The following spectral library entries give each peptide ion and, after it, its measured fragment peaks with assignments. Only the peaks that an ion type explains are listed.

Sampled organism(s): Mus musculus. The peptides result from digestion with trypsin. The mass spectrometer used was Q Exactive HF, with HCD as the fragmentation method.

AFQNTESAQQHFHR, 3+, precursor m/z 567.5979
1) 120.08 = 10000 "F immonium"
2) 158.09 = 835 "y1-NH3"
3) 175.12 = 4259 "y1"
4) 191.12 = 5162 "a2"
5) 216.10 = 770 "internal-NT"
6) 219.11 = 1156 "b2"
7) 243.11 = 644 "internal-QN"
8) 312.18 = 2132 "y2"
9) 459.24 = 2076 "y3"
10) 462.23 = 700 "y7 2+"
11) 505.75 = 1274 "y8 2+"
12) 596.30 = 1885 "y4"
13) 620.79 = 718 "y10 2+"
14) 677.82 = 858 "y11 2+"
15) 724.36 = 1307 "y5"
16) 733.33 = 976 "y12-NH3 2+"
17) 852.42 = 1040 "y6"
18) 923.46 = 540 "y7"
19) 1010.49 = 1336 "y8"
20) 1139.53 = 757 "y9"
Estimated confidence: near certain

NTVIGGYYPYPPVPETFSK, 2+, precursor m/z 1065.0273
1) 120.08 = 926 "F immonium"
2) 129.10 = 1787 "y1-H2O"
3) 130.09 = 1078 "y1-NH3"
4) 136.07 = 1943 "Y immonium"
5) 147.11 = 1627 "y1"
6) 169.13 = 1586 "internal-PV-CO"
7) 197.13 = 2656 "internal-PV"
8) 198.09 = 1793 "b2-H2O"
9) 216.10 = 3108 "b2"
10) 278.11 = 569 "internal-GGY"
11) 294.18 = 1932 "internal-PPV"
12) 297.15 = 2556 "b3-H2O"
13) 315.17 = 3276 "b3"
14) 687.34 = 531 "b7-H2O"
15) 708.35 = 6289 "y6"
16) 904.47 = 632 "y8"
17) 1001.52 = 10000 "y9"
18) 1056.51 = 1271 "prec-NH3 2+"
19) 1261.64 = 3625 "y11"
20) 1424.68 = 1532 "y12"
Estimated confidence: near certain

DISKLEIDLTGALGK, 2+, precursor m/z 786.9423
1) 129.10 = 10000 "y1-H2O"
2) 130.09 = 1394 "y1-NH3"
3) 147.11 = 2217 "y1"
4) 171.11 = 806 "internal-LG"
5) 186.12 = 1046 "y2-H2O"
6) 198.12 = 1010 "internal-SK-H2O"
7) 201.12 = 5435 "a2"
8) 204.13 = 3955 "y2"
9) 215.14 = 742 "internal-LT"
10) 216.13 = 7148 "internal-SK"
11) 229.12 = 2456 "b2"
12) 243.13 = 822 "internal-LE"
13) 316.15 = 679 "b3"
14) 317.22 = 2368 "y3"
15) 388.25 = 878 "y4"
16) 445.27 = 1790 "y5"
17) 539.32 = 1305 "b5-H2O"
18) 546.32 = 1438 "y6"
19) 557.33 = 1949 "b5"
20) 629.38 = 1021 "y12 2+"
21) 659.40 = 1307 "y7"
22) 672.89 = 904 "y13 2+"
23) 686.37 = 1624 "b6"
24) 774.44 = 2285 "y8"
25) 887.51 = 2410 "y9"
26) 914.48 = 782 "b8"
27) 1016.56 = 3721 "y10"
28) 1129.65 = 3972 "y11"
Estimated confidence: near certain